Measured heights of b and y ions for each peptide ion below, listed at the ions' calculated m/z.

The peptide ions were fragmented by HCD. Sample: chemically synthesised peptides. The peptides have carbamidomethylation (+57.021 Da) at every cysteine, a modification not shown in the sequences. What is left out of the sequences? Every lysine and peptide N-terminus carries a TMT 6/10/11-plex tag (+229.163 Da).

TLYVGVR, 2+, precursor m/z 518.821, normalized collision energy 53
175.119/91 "y1"
274.187/6 "y2"
331.218/100 "b1"
430.277/8 "y4"
444.302/99 "b2"
593.341/5 "y5"
607.365/47 "b3"
706.434/8 "b4"
763.455/3 "b5"

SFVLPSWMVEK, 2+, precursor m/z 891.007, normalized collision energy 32
317.202/21 "b1"
376.276/36 "y1"
464.271/38 "b2"
505.318/22 "y2"
553.299/3 "y7++"
563.339/83 "b3"
604.387/16 "y3"
609.841/2 "y8++"
676.423/100 "b4"
735.427/14 "y4"
773.476/2 "b5"
860.508/9 "b6"
921.507/8 "y5"
1008.539/8 "y6"
1046.587/5 "b7"
1105.591/98 "y7"
1177.628/6 "b8"
1218.675/23 "y8"
1276.696/4 "b9"
1317.744/8 "y9"
1405.739/5 "b10"
1464.812/5 "y10"

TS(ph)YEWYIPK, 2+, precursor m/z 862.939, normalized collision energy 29
331.218/7 "b1"
376.276/13 "y1"
473.328/100 "y2"
498.216/7 "b2"
586.413/13 "y3"
661.280/1 "b3"
749.476/9 "y4"
790.322/10 "b4"
935.555/8 "y5"
976.401/7 "b5"
1064.598/6 "y6"
1139.465/8 "b6"
1227.661/7 "y7"
1252.549/16 "b7"

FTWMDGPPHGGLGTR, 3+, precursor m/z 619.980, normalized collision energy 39
175.119/14 "y1"
276.167/2 "y2"
333.188/7 "y3"
349.191/24 "y7++"
377.239/24 "b1"
397.717/13 "y8++"
446.243/25 "y9++"
474.754/19 "y10++"
478.286/44 "b2"
503.294/13 "y5"
532.268/2 "y11++"
560.315/73 "y6"
649.813/2 "b9++"
664.366/43 "b3"
678.324/1 "b10++"
697.374/42 "y7"
706.835/2 "b11++"
794.427/100 "y8"
891.480/7 "y9"
910.433/45 "b5"
948.501/12 "y10"
967.455/57 "b6"
1063.528/5 "y11"
1064.507/3 "b7"
1194.568/3 "y12"

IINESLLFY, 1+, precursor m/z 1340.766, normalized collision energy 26
343.254/8 "b1"
456.338/11 "b2"
570.381/6 "b3"
699.424/20 "b4"
786.456/25 "b5"
899.540/59 "b6"
998.519/1 "y8"
1012.624/100 "b7"
1159.692/64 "b8"

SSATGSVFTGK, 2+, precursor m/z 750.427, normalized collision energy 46
317.202/77 "b1"
376.276/30 "y1"
404.234/84 "b2"
433.297/57 "y2"
475.271/66 "b3"
534.345/45 "y3"
576.319/37 "b4"
633.341/76 "b5"
681.413/33 "y4"
720.373/100 "b6"
780.482/7 "y5"
819.441/26 "b7"
924.535/10 "y7"
966.509/10 "b8"

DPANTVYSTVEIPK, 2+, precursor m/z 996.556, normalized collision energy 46
345.197/100 "b1"
376.276/28 "y1"
442.250/12 "b2"
473.328/85 "y2"
513.287/15 "b3"
586.413/5 "y3"
627.330/32 "b4"
715.455/1 "y4"
728.378/26 "b5"
814.524/1 "y5"
827.446/13 "b6"
990.509/5 "b7"
1077.541/2 "b8"

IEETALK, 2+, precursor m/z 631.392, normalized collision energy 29
343.254/95 "b1"
376.276/96 "y1"
472.297/63 "b2"
489.360/16 "y2"
560.397/33 "y3"
601.339/56 "b3"
661.445/68 "y4"
702.387/32 "b4"
773.424/45 "b5"
790.487/51 "y5"
886.508/58 "b6"
919.530/100 "y6"

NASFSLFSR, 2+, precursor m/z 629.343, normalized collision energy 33
175.119/100 "y1"
262.151/14 "y2"
344.213/59 "b1"
409.219/12 "y3"
415.250/34 "b2"
502.282/23 "b3"
522.303/6 "y4"
609.336/11 "y5"
649.351/25 "b4"
736.383/54 "b5"
756.404/9 "y6"
843.436/20 "y7"
849.467/53 "b6"
914.473/24 "y8"
996.535/22 "b7"
1083.567/17 "b8"

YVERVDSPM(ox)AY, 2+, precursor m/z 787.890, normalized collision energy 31
182.081/6 "y1"
253.118/5 "y2"
393.234/10 "b1"
400.154/2 "y3"
492.302/6 "b2"
496.274/100 "b6++"
497.206/8 "y4"
539.790/19 "b7++"
584.238/5 "y5"
588.317/6 "b8++"
621.345/9 "b3"
661.834/17 "b9++"
697.353/14 "b10++"
777.446/2 "b4"
954.435/2 "y8"
991.541/19 "b6"
1078.573/8 "b7"
1083.478/2 "y9"
1182.546/3 "y10"